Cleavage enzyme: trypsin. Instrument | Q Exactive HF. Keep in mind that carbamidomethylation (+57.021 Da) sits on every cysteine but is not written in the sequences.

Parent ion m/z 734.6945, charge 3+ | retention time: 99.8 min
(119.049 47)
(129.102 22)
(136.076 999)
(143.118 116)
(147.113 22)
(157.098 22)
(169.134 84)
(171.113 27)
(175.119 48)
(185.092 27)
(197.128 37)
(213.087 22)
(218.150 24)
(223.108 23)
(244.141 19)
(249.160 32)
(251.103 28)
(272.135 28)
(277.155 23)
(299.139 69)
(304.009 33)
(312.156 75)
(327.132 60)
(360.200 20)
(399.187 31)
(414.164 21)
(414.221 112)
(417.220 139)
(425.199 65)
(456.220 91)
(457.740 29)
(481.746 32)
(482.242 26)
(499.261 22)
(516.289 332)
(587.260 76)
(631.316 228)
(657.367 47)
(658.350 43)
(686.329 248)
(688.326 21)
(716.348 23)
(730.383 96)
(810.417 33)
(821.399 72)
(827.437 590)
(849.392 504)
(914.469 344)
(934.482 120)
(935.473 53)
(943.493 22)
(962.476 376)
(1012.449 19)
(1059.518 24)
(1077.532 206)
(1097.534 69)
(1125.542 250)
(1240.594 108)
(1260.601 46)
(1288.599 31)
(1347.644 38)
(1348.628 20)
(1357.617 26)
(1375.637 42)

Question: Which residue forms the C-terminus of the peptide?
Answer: R (arginine).

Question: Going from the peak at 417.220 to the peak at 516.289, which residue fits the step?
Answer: The difference is 99.069, which corresponds to valine (V), residue mass 99.068.

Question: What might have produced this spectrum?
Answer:
* SRPDMVYIYYSPVDVGANR (high, 99%)

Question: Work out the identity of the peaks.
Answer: 175.12 = y1+; 360.20 = y3+; 417.22 = y4+; 516.29 = y5+; 631.32 = y6+; 730.38 = y7+; 827.44 = y8+; 414.22 = y8++; 914.47 = y9+; 457.74 = y9++; 1077.53 = y10+; 1240.59 = y11+; 244.14 = b2+; 456.22 = b4+; 587.26 = b5+; 686.33 = b6+; 849.39 = b7+; 425.20 = b7++; 962.48 = b8+; 481.75 = b8++; 1125.54 = b9+; 1288.60 = b10+; 1375.64 = b11+; 688.33 = b11++; 272.14 = y2-NH3+; 499.26 = y5-NH3+; 810.42 = y8-NH3+; 1059.52 = y10-H2O+; 1357.62 = b11-H2O+; 821.40 = a7+; 934.48 = a8+; 1260.60 = a10+; 1347.64 = a11+; 129.10 = internal-VG-CO; 157.10 = internal-VG; 169.13 = internal-PV-CO; 185.09 = internal-SP; 197.13 = internal-PV; 213.09 = internal-PD; 223.11 = internal-YS-CO; 249.16 = internal-YI-CO; 251.10 = internal-YS; 277.16 = internal-YI; 299.14 = internal-YY-CO; 312.16 = internal-PVD; 327.13 = internal-YY; 399.19 = internal-SPVD; 414.16 = internal-YYS; 136.08 = imm. Y

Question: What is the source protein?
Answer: Cytolethal distending toxin subunit B (HCBAA847_0733, A0AAI8MLZ0), residues 105 to 123 (not unique: other genes encoding it, 1).

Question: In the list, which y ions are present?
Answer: y1, y3, y4, y5, y6, y7, y8, y9, y10 and y11.

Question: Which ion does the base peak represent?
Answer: Ion: imm. Y. m/z: 136.076. Corresponds to the immonium ion of tyrosine.